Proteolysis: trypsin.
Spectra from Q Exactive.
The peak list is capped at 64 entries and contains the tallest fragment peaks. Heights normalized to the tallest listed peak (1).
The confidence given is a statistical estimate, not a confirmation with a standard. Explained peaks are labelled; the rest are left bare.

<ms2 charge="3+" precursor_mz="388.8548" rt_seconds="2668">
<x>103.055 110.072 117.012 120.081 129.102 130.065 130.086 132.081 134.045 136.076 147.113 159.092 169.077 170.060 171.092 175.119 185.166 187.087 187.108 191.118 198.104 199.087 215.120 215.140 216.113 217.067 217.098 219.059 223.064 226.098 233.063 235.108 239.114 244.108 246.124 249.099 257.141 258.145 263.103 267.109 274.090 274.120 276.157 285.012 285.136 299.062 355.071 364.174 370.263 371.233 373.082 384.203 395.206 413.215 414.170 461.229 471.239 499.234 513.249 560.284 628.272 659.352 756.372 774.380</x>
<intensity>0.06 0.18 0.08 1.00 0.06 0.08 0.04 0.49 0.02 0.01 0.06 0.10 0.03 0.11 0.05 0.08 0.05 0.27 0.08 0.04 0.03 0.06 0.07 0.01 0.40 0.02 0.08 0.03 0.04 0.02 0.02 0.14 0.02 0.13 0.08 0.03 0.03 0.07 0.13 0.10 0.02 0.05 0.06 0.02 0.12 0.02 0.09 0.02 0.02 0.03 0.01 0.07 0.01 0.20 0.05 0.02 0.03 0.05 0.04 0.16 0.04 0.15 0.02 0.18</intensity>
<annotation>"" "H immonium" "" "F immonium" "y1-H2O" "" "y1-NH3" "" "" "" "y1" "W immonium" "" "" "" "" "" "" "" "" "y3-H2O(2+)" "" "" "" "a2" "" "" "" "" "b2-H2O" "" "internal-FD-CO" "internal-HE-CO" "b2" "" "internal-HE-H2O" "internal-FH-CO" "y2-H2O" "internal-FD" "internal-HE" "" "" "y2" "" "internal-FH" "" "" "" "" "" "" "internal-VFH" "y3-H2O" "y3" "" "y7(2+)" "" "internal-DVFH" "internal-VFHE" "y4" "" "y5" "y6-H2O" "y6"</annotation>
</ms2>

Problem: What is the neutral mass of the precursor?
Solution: Using (m/z − 1.00728) × 3, the mass is 1163.543 Da.

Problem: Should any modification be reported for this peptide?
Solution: No modifications to list.

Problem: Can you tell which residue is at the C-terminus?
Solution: Lysine, i.e. K.

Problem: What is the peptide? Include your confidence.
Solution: GWFDVFHEK, secure

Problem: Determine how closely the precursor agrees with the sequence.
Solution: The calculated m/z is 388.8539, so the error is +2.2 ppm.

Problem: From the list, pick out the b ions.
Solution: b2.